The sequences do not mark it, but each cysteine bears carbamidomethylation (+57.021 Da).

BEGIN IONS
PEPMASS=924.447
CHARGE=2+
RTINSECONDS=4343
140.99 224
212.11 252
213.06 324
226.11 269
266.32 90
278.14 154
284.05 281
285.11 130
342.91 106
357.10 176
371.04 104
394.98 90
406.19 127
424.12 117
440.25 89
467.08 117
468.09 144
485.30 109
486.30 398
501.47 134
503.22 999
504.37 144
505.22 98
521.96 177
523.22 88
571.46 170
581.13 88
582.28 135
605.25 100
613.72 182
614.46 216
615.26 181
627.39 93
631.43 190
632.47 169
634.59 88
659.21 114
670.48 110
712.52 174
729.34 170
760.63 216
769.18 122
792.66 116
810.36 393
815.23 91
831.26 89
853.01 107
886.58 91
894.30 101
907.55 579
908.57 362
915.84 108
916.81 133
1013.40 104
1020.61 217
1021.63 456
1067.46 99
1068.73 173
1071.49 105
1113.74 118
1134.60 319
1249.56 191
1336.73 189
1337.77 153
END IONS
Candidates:
- GTAPDASDLLFEQPQMK - 0.99
Modified residues: none; Molecular formula: C80H126N20O28S; Calculated monoisotopic mass: 1846.8771 Da; Stretches of unproven order: G1-L9, F11-E12, M16-K17
Assignments: b(3)-H2O (212.11), y(2) (278.14), y(3) (406.19), a(6) or y(4)-H2O (485.30), y(4)-NH3 (486.30), y(4) (503.22), y(4) 13C (504.37), b(7)-H2O (582.28), y(5) (631.43), y(14) 2+ or b(9)-H2O (810.36), y(7) (907.55), y(7) 13C (908.57), y(8) (1020.61)

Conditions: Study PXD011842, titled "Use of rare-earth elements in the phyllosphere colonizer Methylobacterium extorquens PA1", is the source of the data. The sample under study is from Methylorubrum extorquens PA1. Sample conditions: strain: PA1; material: bacterial cells. Proteins were subjected to digestion with trypsin. The spectra come from Orbitrap Fusion, and fragmentation was by HCD. Expect fragment mass errors of up to 0.5 m/z.